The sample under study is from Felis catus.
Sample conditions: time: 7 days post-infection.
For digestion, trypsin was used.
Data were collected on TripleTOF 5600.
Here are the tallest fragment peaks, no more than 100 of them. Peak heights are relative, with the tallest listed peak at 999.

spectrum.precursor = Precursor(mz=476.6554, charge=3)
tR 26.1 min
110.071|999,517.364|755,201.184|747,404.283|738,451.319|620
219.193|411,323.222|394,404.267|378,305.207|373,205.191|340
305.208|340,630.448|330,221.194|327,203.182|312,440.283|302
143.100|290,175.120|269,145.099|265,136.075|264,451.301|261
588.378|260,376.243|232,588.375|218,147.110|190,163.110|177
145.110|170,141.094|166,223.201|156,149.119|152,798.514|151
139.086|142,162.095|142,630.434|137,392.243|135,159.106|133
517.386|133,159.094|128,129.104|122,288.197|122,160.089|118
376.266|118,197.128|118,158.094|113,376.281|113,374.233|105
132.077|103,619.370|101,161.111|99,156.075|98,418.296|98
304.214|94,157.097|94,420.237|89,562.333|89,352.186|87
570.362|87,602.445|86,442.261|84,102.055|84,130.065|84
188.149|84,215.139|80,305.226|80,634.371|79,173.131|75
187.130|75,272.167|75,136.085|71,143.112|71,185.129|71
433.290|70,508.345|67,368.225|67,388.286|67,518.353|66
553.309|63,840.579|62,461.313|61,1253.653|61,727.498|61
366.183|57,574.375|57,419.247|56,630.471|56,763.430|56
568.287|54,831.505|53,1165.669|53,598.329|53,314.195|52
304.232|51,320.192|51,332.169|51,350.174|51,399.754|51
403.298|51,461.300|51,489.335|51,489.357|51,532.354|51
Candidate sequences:
* (itraq8)-VLLPLHK(itraq8): almost certain, 98%
PTMs: an iTRAQ 8-plex tag on the N-terminus and an iTRAQ 8-plex tag on K7
Monoisotopic mass: 1426.9485 Da
Mass error: -2.9 ppm
Share of listed intensity explained: 26%
Backbone bonds with an ion: 6 of 6
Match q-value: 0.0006
Neutral mass: 1426.944 Da
Assigned peaks:
immonium H: 110.071
b2+: 517.364
b1+: 404.283
y1+: 451.319
b3+: 630.448
y2+: 588.378
y4+: 798.514
a1+: 376.281
a3+: 602.445
b5+: 840.579
b4+: 727.498
y4++: 399.754
b6++: 489.335